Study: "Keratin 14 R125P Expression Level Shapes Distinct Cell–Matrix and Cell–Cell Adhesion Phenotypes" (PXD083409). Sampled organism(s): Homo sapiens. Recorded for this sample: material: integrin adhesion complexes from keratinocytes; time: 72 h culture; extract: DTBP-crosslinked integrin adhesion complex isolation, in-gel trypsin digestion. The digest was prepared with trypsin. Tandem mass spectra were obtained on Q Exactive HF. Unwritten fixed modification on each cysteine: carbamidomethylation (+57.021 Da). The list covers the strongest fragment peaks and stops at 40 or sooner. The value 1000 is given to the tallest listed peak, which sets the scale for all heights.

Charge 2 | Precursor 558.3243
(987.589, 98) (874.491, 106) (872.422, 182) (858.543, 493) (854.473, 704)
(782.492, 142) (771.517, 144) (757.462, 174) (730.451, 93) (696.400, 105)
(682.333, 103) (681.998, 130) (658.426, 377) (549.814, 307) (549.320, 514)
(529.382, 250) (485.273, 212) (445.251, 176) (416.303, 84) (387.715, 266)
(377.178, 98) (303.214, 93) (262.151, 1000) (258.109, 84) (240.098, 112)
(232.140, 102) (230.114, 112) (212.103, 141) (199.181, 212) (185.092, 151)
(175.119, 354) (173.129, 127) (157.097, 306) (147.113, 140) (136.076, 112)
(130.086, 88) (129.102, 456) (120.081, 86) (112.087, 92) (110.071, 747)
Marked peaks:
  147.113 y1
  303.214 y2
  416.303 y3
  529.382 y4
  658.426 y5
  771.517 y6
  858.543 y7
  987.589 y8
  258.109 b2
  485.273 b8²⁺
  129.102 y1-H2O
  130.086 y1-NH3
  240.098 b2-H2O
  230.114 a2
  549.320 p-H2O²⁺
  549.814 p-NH3²⁺
  112.087 immonium R-NH3
Possible sequences:
- QESLELIRK	secure
Elemental formula: C48H86N14O16 | Monoisotopic mass: 1114.6346 Da | Error: -0.5 ppm | Bonds covered: 8 of 8 | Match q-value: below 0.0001 | Protein: Complement C3 (C3, Q2UVX4) | Precursor neutral mass: 1114.634 Da